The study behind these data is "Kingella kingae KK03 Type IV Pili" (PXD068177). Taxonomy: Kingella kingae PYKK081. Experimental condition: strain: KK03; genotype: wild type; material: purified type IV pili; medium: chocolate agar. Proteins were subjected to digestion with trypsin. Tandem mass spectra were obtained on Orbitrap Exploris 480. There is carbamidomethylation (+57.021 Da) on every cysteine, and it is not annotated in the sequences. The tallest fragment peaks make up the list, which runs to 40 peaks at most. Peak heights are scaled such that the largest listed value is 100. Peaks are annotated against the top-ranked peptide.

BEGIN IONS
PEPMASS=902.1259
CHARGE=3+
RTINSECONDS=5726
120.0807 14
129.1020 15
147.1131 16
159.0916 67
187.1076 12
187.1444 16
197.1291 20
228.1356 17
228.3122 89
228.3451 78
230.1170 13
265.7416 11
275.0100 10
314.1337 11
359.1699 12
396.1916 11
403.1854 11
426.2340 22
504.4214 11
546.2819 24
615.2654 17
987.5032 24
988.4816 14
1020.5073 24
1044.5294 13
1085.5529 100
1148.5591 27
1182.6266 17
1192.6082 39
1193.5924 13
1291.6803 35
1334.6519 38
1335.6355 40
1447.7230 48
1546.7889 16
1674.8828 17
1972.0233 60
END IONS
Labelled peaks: 546.2819 = y4 | 1020.5073 = y8 | 1148.5591 = y9 | 1334.6519 = y10 | 1447.7230 = y11 | 1546.7889 = y12 | 1674.8828 = y13 | 1972.0233 = y16 | 197.1291 = b2-H2O | 187.1444 = a2 | 314.1337 = internal DPT | 426.2340 = internal PTVQ | 120.0807 = immonium F | 159.0916 = immonium W
Sequences that fit:
* ITQGAFDPTVQVLWQQFAQHFSR (prob. 0.90)
Modified residues: none
Error: +0.0 ppm
Explained intensity: 40%
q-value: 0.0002
Source protein: FAD:protein FMN transferase (apbE, A0AAX2J1C4)
Position in protein: 113-135
Species: Kingella kingae